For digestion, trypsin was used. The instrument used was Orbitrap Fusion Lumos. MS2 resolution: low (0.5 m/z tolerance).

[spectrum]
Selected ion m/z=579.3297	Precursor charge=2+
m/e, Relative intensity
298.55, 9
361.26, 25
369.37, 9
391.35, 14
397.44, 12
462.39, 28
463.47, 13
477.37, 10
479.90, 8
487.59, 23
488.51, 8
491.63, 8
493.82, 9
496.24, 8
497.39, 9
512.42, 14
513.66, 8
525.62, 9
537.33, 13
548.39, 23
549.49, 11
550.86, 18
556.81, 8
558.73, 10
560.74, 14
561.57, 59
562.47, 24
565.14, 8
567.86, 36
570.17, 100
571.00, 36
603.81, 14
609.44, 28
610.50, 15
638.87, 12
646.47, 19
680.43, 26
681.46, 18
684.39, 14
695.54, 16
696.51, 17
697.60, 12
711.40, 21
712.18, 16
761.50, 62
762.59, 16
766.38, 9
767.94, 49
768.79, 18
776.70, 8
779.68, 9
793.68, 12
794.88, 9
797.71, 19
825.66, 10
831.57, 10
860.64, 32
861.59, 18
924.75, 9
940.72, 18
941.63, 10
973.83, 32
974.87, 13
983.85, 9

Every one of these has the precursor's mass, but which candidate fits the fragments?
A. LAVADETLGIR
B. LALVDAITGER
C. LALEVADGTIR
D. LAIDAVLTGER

Candidate B. The b and y ion matches total 3 for A, 13 for B, 7 for C and 9 for D.

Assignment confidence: secure, 99%
Labelled peaks: [(361.26, "y(3)"), (369.37, "a(4)"), (397.44, "b(4)"), (462.39, "y(4)"), (487.59, "y(9)^2"), (512.42, "b(5)"), (570.17, "precursor-H2O^2"), (646.47, "y(6)"), (696.51, "b(7)"), (761.50, "y(7)"), (762.59, "y(7) M+1"), (779.68, "b(8)-H2O"), (860.64, "y(8)"), (861.59, "y(8) M+1"), (973.83, "y(9)"), (974.87, "y(9) M+1")]